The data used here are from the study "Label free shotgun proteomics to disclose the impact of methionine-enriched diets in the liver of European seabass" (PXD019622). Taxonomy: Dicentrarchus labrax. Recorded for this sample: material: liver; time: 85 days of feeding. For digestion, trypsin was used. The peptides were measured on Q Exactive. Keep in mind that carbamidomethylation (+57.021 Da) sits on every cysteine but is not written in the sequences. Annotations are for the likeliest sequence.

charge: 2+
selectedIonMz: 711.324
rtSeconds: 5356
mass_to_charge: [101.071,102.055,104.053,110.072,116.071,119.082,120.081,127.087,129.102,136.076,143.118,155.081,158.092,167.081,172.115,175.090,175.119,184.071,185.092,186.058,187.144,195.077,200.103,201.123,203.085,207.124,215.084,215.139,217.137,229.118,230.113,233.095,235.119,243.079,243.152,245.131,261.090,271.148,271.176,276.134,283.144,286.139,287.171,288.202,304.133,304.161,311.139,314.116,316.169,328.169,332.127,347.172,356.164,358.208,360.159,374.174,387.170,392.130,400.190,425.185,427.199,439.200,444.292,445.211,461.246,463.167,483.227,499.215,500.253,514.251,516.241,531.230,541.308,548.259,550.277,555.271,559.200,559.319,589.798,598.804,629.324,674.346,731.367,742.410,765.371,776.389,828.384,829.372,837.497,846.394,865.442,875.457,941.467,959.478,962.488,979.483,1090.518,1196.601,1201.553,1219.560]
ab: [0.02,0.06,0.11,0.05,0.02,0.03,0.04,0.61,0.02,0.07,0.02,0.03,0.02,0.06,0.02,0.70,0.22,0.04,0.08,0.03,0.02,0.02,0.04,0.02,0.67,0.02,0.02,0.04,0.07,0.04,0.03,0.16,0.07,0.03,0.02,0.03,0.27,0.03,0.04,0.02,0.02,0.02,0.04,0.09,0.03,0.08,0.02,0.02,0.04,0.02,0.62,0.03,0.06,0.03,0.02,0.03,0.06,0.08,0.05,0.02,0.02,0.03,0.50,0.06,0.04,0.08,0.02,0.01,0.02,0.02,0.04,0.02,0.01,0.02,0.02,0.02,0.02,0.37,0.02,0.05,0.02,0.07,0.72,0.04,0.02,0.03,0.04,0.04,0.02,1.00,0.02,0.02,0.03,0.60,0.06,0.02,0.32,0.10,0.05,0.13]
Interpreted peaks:
imm. E 102.055
imm. M 104.053
y1-NH3 158.092
a2 175.090
y1 175.119
LD-CO internal 201.123
b2 203.085
ML-CO internal 217.137
LD internal 229.118
ME-CO internal 233.095
ME-H2O internal 243.079
ML internal 245.131
ME internal 261.090
y2-NH3 271.176
LDG internal 286.139
y2 288.202
a3 304.133
b3-H2O 314.116
b3 332.127
EML-H2O internal 356.164
MLD internal 360.159
EML internal 374.174
MEM internal 392.130
y4 444.292
b4 463.167
y5-H2O 541.308
y5 559.319
y6 674.346
y7 731.367
y8-H2O 828.384
y8-NH3 829.372
y8 846.394
y9-H2O 941.467
y9 959.478
y10 1090.518
y11-H2O 1201.553
y11 1219.560
First choice: AMEMLDGDDGVLR
Estimated confidence: 0.99
Chemical formula: C57H96N16O22S2
Cleavages seen: 10 of 12
Source protein: Cpne1 protein (CPNE1, E6ZGF6)
Position in protein: 335-347
Protein's organism: Dicentrarchus labrax
Precursor neutral mass: 1420.633 Da